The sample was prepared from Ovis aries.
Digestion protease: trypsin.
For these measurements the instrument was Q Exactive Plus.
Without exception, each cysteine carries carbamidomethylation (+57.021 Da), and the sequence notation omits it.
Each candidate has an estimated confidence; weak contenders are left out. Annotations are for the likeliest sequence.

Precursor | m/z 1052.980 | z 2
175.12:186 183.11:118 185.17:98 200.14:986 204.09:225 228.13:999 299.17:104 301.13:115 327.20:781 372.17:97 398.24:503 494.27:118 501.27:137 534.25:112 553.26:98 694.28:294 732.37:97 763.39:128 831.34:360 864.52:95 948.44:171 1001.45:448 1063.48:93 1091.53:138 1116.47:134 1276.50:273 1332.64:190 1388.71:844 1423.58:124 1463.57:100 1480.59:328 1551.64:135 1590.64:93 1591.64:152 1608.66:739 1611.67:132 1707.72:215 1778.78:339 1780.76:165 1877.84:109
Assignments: y5 534.25, y6 +C 694.28, y7 +H 831.34, y9 +GL 1001.45, y10 +D 1116.47, y11 +C 1276.50, y12 +F 1423.58, y13 +G 1480.59, y14 +A 1551.64, y15 +G 1608.66, y16 +V 1707.72, y17 +A 1778.78, y18 +V 1877.84, b2 +NI 228.13, b3 +V 327.20, b4 +A 398.24, y13-NH3 1463.57, y15-H2O 1590.64, y15-NH3 1591.64, a2 200.14, internal-AVGA 299.17
Candidate sequences:
  NIVAVGAGFCDGLHCGDNTK: almost certain, 99%
Formula: C87H137N27O30S2
Calculated monoisotopic mass: 2103.9466 Da
Bonds covered: 13 of 19
Measured neutral mass: 2103.945 Da
Residues the ladder does not order: N1-I2, G12-L13, G16-K20